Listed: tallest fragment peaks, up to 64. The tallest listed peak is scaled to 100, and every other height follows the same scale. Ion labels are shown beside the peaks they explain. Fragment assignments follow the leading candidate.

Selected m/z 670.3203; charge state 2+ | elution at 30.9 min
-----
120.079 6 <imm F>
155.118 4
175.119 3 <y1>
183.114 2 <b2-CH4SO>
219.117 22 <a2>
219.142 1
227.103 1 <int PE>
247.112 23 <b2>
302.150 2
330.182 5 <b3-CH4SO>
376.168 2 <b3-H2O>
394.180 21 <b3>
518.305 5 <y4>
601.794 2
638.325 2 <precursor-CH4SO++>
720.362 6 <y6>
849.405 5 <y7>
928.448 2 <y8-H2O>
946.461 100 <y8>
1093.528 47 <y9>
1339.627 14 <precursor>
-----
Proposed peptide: M(ox)VFPESDSQKR
ID confidence: almost certain, 99%
Molecular formula: C56H90N16O20S
Calculated monoisotopic mass: 1338.6238 Da
Protein's organism: Homo sapiens
Observed mass: 1338.626 Da

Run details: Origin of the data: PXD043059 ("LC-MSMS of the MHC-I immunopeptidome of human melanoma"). Origin (species): Homo sapiens. Experimental condition: extract: MHC class I immunoprecipitated peptides. No protease step here; the peptides were measured undigested. Measurements were performed with orbitrap as the instrument.